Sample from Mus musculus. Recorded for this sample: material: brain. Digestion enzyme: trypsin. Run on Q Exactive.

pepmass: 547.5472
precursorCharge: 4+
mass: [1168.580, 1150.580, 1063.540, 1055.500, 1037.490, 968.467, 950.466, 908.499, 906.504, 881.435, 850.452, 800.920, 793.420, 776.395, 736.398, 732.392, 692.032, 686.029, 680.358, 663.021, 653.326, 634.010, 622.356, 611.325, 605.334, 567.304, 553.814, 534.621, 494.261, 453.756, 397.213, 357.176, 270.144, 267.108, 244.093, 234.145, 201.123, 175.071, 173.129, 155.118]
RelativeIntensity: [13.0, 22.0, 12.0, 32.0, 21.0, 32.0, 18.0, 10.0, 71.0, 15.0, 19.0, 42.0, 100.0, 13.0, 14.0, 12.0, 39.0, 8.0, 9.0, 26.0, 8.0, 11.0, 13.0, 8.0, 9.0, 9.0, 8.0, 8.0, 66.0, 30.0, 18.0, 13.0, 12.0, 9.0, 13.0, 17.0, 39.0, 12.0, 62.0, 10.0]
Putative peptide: LSSSIVHEIDSILGNKPYSK
Match confidence: near certain, 99%
Mods: none | Calculated monoisotopic mass: 2186.1583 Da | Share of listed intensity explained: 78% | Observed mass: 2186.160 Da
Matched peaks: 234.145 -> y2; 494.261 -> y4; 622.356 -> y5; 736.398 -> y6; 793.420 -> y7; 906.504 -> y8; 453.756 -> y8²⁺; 553.814 -> y10²⁺; 611.325 -> y11²⁺; 732.392 -> y13²⁺; 800.920 -> y14²⁺; 850.452 -> y15²⁺; 567.304 -> y15³⁺; 634.010 -> y17³⁺; 663.021 -> y18³⁺; 692.032 -> y19³⁺; 201.123 -> b2; 1168.580 -> b11; 605.334 -> y5-NH3; 776.395 -> y7-NH3; 270.144 -> b3-H2O; 357.176 -> b4-H2O; 1063.540 -> b10-H2O; 1150.580 -> b11-H2O; 173.129 -> a2; 175.071 -> int. SS; 267.108 -> int. HE